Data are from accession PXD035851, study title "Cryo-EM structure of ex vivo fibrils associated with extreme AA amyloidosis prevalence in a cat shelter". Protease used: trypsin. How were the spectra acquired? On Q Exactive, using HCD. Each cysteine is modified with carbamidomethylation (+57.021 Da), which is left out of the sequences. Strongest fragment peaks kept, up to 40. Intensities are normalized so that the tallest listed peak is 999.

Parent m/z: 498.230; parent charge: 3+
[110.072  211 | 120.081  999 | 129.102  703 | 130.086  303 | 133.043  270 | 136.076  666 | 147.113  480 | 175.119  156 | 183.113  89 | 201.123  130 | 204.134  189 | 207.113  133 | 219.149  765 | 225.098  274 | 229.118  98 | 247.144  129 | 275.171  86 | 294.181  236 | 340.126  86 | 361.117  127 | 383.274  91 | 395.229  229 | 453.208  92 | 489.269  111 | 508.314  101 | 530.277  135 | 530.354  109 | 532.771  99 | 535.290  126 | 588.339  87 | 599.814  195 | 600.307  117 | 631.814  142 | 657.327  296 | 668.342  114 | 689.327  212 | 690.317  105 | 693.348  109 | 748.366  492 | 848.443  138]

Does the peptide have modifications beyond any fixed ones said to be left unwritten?
No, none.

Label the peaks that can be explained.
147.113: y1, 294.181: y2, 395.229: y3, 508.314: y4, 668.342: y5, 201.123: b2, 453.208: b4, 129.102: y1-H2O, 130.086: y1-NH3, 183.113: b2-H2O, 340.126: int SHD, 110.072: H immonium, 120.081: F immonium, 133.043: C(cam) immonium

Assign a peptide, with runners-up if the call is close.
{"ISHDQEDCLTFK": "firm"}